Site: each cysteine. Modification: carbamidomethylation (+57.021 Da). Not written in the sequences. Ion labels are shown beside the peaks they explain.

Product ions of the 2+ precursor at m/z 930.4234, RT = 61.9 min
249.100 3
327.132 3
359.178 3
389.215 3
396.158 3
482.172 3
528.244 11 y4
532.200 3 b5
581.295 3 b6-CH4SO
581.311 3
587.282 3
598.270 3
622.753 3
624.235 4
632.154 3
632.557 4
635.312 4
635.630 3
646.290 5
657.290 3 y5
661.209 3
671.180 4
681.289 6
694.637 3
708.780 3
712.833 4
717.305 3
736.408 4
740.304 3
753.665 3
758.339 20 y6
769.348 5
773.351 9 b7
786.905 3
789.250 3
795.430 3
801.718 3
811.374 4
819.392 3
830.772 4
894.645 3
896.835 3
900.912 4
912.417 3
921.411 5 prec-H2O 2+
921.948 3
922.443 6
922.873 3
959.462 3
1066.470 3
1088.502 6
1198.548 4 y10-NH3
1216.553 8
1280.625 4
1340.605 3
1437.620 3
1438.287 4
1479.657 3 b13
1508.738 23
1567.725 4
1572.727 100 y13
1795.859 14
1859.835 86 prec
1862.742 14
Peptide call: TGEPM[Oxidation]LQESITEFSM[Oxidation]K
Confidence: highly likely, 90%
Mass error: -0.3 ppm; Bonds covered: 7 of 15; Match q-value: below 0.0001; Residues whose order the peaks leave open: T1-E3, P4-M5, L6-Q7, E8-I10, S14-K16

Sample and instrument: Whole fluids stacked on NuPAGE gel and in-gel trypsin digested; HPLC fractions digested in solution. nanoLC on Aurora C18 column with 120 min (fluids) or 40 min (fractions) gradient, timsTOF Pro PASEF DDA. The peptides result from digestion with trypsin. The measurements were made on timsTOF Pro.